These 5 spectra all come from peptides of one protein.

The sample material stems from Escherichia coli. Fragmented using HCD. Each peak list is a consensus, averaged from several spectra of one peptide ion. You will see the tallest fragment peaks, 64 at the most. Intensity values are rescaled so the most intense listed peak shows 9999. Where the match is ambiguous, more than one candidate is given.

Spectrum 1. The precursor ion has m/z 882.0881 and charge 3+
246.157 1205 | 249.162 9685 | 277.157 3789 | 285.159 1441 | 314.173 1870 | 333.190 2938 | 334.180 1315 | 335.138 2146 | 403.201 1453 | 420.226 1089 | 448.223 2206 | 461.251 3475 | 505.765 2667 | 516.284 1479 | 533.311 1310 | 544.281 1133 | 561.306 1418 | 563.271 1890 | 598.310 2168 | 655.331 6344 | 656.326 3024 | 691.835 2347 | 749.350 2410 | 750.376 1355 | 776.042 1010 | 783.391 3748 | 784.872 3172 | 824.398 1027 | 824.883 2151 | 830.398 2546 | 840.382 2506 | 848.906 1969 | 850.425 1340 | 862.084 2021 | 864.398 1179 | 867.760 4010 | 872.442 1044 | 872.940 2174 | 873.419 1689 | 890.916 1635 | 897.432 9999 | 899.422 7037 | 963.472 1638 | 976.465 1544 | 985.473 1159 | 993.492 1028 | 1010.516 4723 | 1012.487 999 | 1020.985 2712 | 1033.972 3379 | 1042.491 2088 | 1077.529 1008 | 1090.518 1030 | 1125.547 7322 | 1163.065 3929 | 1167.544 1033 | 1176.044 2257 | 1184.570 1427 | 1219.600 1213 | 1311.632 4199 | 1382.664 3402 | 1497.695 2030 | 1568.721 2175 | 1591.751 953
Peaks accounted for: y2 = 246.157, a2 = 249.162, b2 = 277.157, internal-GNL = 285.159, y3 = 333.190, b3 = 334.180, internal-YGN = 335.138, a4 = 420.226, b4 = 448.223, y4 = 461.251, y9++ = 505.765, a5 = 533.311, b5-NH3 = 544.281, b5 = 561.306, y10++ = 563.271, y5 = 598.310, y6 = 655.331, y11++ = 656.326, y12++ = 691.835, y13++ = 749.350, y7 = 783.391, y14++ = 784.872, b7-NH3 = 830.398, y15-NH3++ = 840.382, y15++ = 848.906, y16-NH3++ = 890.916, y8 = 897.432, y16++ = 899.422, y17-NH3++ = 976.465, y9-NH3 = 993.492, y9 = 1010.516, y18-NH3++ = 1033.972, y18++ = 1042.491, y19-NH3++ = 1090.518, y10 = 1125.547, y21-NH3++ = 1176.044, y21++ = 1184.570, y11 = 1311.632, y12 = 1382.664, y13 = 1497.695, y14 = 1568.721
Call: LYGNLDK(+43.01)TQADAWDINQGHQSAR
Confidence: near certain

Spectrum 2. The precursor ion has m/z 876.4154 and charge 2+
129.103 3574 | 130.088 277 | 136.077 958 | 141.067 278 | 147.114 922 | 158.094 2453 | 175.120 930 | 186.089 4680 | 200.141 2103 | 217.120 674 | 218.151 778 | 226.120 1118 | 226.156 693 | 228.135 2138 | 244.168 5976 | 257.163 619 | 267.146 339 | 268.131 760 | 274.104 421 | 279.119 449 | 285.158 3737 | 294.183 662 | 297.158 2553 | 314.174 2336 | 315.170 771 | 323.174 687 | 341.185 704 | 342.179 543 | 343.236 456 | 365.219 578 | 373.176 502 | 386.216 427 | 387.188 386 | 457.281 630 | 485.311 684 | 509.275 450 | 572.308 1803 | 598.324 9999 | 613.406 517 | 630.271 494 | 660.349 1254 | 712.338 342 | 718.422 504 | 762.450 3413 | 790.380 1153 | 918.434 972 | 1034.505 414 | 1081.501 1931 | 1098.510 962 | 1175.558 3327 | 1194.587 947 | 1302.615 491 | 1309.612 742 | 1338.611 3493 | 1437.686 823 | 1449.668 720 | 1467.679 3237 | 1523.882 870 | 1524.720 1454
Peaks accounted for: y1-H2O = 129.103, y1-NH3 = 130.088, imm Y = 136.077, y1 = 147.114, a2 = 158.094, b2 = 186.089, y2-H2O = 226.156, internal-AVG = 228.135, y2 = 244.168, a3 = 257.163, b3-H2O = 267.146, b3-NH3 = 268.131, internal-GTD = 274.104, b3 = 285.158, b4 = 342.179, y3 = 343.236, internal-VGTD = 373.176, internal-GTDL = 387.188, y4 = 457.281, y5 = 572.308, y6 = 790.380, y7 = 918.434, y8 = 1081.501, y9 = 1194.587, y10 = 1309.612, y12-H2O = 1449.668, y12 = 1467.679
Call: NAVGTDLYQW(+31.99)DNVPK
Confidence: near certain

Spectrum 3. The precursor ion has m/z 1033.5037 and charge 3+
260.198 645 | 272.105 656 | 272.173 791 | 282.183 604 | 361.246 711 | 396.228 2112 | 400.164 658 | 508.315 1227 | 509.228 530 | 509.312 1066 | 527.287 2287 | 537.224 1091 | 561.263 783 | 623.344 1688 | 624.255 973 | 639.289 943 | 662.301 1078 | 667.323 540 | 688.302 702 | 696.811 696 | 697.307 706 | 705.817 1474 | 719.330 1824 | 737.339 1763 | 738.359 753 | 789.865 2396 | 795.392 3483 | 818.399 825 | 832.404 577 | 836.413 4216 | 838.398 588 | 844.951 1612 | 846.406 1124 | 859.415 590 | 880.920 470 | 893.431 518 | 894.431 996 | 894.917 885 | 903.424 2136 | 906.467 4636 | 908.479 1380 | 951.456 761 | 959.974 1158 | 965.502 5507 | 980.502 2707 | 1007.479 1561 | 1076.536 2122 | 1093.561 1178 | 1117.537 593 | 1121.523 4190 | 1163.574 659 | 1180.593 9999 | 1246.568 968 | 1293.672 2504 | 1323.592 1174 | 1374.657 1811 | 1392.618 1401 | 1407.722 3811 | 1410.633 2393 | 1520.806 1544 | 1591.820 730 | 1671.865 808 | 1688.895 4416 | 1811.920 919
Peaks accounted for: y2 = 260.198, internal-PAL = 282.183, y3 = 361.246, internal-PALN = 396.228, b3 = 400.164, y4 = 508.315, a4 = 509.228, internal-PALNI = 509.312, b4 = 537.224, b10++ = 561.263, y5 = 623.344, b5 = 624.255, b11++ = 662.301, b12-H2O++ = 696.811, b12-NH3++ = 697.307, b12++ = 705.817, b6-H2O = 719.330, b6 = 737.339, b14++ = 789.865, y7 = 795.392, b7-H2O = 818.399, b7 = 836.413, y16++ = 844.951, b15++ = 846.406, b8 = 893.431, b16-H2O++ = 894.431, b16-NH3++ = 894.917, b16++ = 903.424, y8 = 908.479, b17-NH3++ = 951.456, b17++ = 959.974, y9 = 965.502, y18-H2O++ = 980.502, b9 = 1007.479, y10-NH3 = 1076.536, y10 = 1093.561, b10 = 1121.523, y11-NH3 = 1163.574, y11 = 1180.593, y12 = 1293.672, b11 = 1323.592, b12-H2O = 1392.618, y13 = 1407.722, b12 = 1410.633, y14 = 1520.806, y16-NH3 = 1671.865, y16 = 1688.895
Call: FDHHSIVGNNW(+15.99)SPALNISQGLGDDFTLK
Confidence: near certain

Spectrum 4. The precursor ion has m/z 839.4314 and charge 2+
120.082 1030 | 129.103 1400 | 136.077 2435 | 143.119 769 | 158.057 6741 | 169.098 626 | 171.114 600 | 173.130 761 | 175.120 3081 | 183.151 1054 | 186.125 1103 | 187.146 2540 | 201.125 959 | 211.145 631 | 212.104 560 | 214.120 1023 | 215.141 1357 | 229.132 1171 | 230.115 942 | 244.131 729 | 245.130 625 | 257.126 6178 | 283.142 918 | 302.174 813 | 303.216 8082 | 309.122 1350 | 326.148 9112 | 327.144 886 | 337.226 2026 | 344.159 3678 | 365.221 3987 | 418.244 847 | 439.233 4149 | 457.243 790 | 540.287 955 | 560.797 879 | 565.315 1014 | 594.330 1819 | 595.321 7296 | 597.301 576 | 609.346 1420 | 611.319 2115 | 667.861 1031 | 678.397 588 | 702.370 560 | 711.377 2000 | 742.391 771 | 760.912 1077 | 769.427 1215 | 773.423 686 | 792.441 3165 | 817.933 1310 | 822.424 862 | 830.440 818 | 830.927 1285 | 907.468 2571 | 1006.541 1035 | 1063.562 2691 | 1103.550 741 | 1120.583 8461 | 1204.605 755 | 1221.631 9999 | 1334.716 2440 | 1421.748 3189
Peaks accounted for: imm F = 120.082, b1 = 158.057, internal-SL-CO = 173.130, y1 = 175.120, internal-LT-CO = 187.146, internal-SL = 201.125, internal-GGV = 214.120, internal-LT = 215.141, a2 = 229.132, internal-DK = 244.131, b2 = 257.126, internal-SLT = 302.174, y2 = 303.216, b3-H2O = 326.148, b3 = 344.159, y3 = 418.244, b4-H2O = 439.233, b4 = 457.243, b5-H2O = 540.287, y10++ = 560.797, y4 = 565.315, b6-H2O = 597.301, y11++ = 611.319, y12++ = 667.861, y5 = 678.397, y13-H2O++ = 702.370, y13++ = 711.377, y14++ = 760.912, y6 = 792.441, prec-H2O++ = 830.440, prec-NH3++ = 830.927, y7 = 907.468, y8 = 1006.541, y9 = 1063.562, y10-NH3 = 1103.550, y10 = 1120.583, y11-NH3 = 1204.605, y11 = 1221.631, y12 = 1334.716, y13 = 1421.748
Call: (+43.01)-NVSLTGGVDNLFDKR
Confidence: near certain

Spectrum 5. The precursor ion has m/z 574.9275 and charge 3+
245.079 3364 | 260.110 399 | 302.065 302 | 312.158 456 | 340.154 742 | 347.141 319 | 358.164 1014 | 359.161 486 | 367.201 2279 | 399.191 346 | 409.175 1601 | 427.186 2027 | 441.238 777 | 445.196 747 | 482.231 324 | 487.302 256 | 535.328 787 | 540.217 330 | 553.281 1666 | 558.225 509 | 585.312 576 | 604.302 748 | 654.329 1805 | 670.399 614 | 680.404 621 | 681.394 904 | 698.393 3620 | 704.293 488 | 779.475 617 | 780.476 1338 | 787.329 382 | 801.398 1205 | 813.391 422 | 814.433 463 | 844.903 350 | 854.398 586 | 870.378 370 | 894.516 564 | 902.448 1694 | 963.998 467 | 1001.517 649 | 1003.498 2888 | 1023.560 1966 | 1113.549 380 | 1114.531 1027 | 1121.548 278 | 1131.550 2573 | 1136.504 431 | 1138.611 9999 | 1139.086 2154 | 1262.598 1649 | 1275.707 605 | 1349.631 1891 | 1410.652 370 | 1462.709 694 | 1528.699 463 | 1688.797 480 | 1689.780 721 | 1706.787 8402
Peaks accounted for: b2 = 245.079, b3-H2O = 340.154, b3 = 358.164, b3 iso1 = 359.161, y3 = 367.201, b4-H2O = 427.186, b4 = 445.196, y4 = 553.281, y5 = 654.329, y6 = 801.398, y7 = 902.448, y8 = 1003.498, y9-H2O = 1113.549, y9-NH3 = 1114.531, y9 = 1131.550
Call: EDLSM(+15.99)QTTFTWYGK
Confidence: near certain

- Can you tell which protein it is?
  Ferrienterobactin receptor (fepA, P05825).

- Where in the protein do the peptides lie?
  LYGNLDKTQADAWDINQGHQSAR (213-235), FDHHSIVGNNWSPALNISQGLGDDFTLK (454-481), NAVGTDLYQWDNVPK (568-582), EDLSMQTTFTWYGK (639-652), NVSLTGGVDNLFDKR (690-704).

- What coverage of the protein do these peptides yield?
  Sequence coverage is 13% (95 of 746 residues).